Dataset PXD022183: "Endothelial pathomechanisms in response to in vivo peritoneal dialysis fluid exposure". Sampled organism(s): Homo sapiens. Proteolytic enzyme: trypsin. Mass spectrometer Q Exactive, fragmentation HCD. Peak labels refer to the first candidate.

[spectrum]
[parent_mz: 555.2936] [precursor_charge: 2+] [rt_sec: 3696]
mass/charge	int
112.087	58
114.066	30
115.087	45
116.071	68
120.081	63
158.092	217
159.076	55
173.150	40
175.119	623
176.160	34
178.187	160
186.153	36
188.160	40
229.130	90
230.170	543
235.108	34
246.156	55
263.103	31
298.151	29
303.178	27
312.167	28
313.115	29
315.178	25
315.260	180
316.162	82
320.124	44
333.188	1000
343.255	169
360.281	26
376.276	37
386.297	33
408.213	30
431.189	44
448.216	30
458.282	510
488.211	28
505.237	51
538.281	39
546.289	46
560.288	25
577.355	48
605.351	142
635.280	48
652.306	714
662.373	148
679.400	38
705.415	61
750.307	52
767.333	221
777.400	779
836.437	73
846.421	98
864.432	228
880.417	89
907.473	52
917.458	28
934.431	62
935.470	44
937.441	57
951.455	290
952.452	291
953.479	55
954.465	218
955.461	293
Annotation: y1 +R = 175.119 | y2 +A = 246.156 | y3 +S = 333.188 | y4 +D = 448.216 | y5 +G = 505.237 | y6 +F = 652.306 | y7 +D = 767.333 | b1 +(+229.16)-I = 343.255 | b2 +D = 458.282 | b3 +F = 605.351 | b4 +G = 662.373 | b5 +D = 777.400 | b6 +S = 864.432 | b7 +A = 935.470 | y1-NH3 = 158.092 | y2-NH3 = 229.130 | y3-H2O = 315.178 | y3-NH3 = 316.162 | y4-NH3 = 431.189 | y5-NH3 = 488.211 | y6-NH3 = 635.280 | y7-NH3 = 750.307 | b6-H2O = 846.421 | b7-H2O = 917.458 | a1 = 315.260 | a3 = 577.355 | a6 = 836.437 | a7 = 907.473 | prec-H2O²⁺ = 546.289 | int. SA = 159.076 | int. DF-CO = 235.108 | int. DF = 263.103 | int. DFG = 320.124 | imm R-NH3 = 112.087 | imm F = 120.081 | cleaved tag = 230.170
Leading candidate: (+229.16)-IDFGDSAR, probability 99%
Modifications: a TMT 6/10/11-plex tag on the N-terminus
Molecular formula: C45[13C]4H77N12[15N]O16
Calculated monoisotopic mass: 1108.5716 Da
Error: +1.0 ppm
Cleavages seen: 7 of 7
From protein: Guanine nucleotide-binding protein G(i) subunit alpha-1 (GNAI1, P63096)
Location: 93-100
Neutral mass: 1108.573 Da
Order not fixed by the main ion series: none